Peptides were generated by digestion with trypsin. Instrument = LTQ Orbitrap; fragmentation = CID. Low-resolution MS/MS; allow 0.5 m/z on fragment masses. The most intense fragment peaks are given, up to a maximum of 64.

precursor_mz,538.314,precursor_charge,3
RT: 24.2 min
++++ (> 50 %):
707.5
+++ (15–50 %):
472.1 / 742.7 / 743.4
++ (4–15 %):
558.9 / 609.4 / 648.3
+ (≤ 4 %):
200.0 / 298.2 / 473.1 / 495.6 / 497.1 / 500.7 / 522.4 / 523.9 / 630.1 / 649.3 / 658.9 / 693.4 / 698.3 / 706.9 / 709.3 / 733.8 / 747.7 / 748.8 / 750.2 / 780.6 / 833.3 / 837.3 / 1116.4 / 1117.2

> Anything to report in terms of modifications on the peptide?
Nope.

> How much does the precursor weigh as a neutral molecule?
Computed: 1611.920 Da. Method: (m/z − 1.00728) × 3.

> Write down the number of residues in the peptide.
15 residues long.

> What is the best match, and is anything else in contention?
KAPVTPWGKPALGYK 99%

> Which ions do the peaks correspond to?
mz,ion
648.3,y_6
833.3,y_8
1116.4,y_10
609.4,y_11^2+
658.9,y_12^2+
707.5,y_13^2+
472.1,y_13^3+
742.7,y_14^2+
497.1,b_5
837.3,b_8
698.3,y_13-H2O^2+
649.3,y_6 isotope
1117.2,y_10 isotope

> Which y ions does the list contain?
y6, y8, y10, y11, y12, y13 and y14.

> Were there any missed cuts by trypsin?
After K1; 1 in total.